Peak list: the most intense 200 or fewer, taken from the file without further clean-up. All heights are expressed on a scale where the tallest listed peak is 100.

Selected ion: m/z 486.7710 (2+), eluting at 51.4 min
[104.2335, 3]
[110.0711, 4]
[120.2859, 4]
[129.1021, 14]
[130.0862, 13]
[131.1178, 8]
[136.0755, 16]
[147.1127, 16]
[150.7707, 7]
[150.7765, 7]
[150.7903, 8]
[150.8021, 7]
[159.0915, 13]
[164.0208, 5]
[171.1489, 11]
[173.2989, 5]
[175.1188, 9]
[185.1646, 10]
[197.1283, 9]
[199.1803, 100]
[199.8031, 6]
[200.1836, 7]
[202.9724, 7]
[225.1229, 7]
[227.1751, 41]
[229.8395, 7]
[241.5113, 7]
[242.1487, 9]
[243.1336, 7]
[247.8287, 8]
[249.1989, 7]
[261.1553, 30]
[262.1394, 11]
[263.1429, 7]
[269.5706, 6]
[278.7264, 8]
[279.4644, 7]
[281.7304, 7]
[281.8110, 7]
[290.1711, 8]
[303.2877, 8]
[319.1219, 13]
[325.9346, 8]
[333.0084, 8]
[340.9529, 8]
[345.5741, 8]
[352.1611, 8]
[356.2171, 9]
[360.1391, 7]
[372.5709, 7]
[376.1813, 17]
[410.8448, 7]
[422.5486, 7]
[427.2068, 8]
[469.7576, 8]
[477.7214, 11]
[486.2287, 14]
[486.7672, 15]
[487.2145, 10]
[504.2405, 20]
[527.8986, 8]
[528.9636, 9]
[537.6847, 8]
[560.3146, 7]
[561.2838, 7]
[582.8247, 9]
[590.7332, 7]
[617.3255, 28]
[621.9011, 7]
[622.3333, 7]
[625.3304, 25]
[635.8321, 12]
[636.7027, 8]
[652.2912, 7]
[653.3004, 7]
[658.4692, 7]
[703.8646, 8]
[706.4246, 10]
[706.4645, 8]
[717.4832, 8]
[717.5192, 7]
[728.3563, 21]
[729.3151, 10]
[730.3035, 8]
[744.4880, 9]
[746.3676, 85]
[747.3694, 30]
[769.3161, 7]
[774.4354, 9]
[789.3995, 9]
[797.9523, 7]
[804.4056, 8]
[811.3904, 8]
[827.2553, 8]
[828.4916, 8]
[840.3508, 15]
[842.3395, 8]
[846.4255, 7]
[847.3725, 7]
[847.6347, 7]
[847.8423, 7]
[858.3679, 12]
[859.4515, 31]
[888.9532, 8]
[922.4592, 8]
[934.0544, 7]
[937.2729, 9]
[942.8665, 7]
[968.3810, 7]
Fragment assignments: y1 = 147.11, y2 = 261.16, y3 = 376.18, y4 = 504.24, y5 = 617.33, y6 = 746.37, y7 = 859.45, b2 = 227.18, b3 = 356.22, y1-H2O = 129.10, y1-NH3 = 130.09, y4-H2O = 486.23, y6-H2O = 728.36, a2 = 199.18, prec^2+ = 486.77, a2 13C = 200.18, y6 13C = 747.37
Interpretation: LLELQDNK
Probability correct: 99%
Chemical formula: C42H73N11O15
Theoretical neutral mass: 971.5288 Da
Mass error: -1.3 ppm
Intensity explained: 39%
Bond coverage: 7 of 7
Protein: ubiquitinyl hydrolase 1 (CHLRE_07g336200v5, A0A2K3DKA3)
Location: 1063-1070
Protein's organism: Chlamydomonas reinhardtii

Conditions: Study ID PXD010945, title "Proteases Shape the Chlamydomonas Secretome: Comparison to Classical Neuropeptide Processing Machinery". In terms of species, the sample is from Chlamydomonas reinhardtii. Experimental condition: material: soluble secretome of mating gametes; extract: SDS-PAGE gel slice, tryptic digest. Digestion was done with trypsin. For these measurements the instrument was Orbitrap Fusion.